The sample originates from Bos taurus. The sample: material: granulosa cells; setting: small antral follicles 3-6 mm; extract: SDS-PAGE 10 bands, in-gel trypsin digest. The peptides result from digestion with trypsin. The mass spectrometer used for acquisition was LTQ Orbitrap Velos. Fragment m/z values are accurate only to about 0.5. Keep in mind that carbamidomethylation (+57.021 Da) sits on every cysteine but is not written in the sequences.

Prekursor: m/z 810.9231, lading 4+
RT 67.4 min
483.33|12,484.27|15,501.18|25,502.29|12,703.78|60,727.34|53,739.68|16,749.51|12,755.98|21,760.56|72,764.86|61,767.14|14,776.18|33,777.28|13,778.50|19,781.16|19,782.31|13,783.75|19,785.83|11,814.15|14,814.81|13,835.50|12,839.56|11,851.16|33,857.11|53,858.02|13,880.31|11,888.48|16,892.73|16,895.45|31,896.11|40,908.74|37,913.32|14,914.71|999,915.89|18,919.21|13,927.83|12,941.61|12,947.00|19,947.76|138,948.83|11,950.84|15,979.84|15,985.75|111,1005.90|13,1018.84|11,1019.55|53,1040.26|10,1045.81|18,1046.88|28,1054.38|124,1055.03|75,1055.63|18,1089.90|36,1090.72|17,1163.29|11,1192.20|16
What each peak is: y9 985.75, y19(2+) 1054.38, y20(2+) +A 1089.90, y24(3+) 857.11, y25(3+) +D 895.45, b5 501.18
Potential peptides:
- DATNVGDEGGFAPNILENKEALELLKNAIGK, 0.90
Mods: none; Chemical formula: C141H230N38O49; Precursor error: -1.3 ppm; Backbone bonds with an ion: 6 of 30; From protein: Alpha-enolase (ENO1, Q9XSJ4); Protein positions: 203-233; Order not shown by the fragments: D1-V5, E8-F11, P13-L22, E23-K31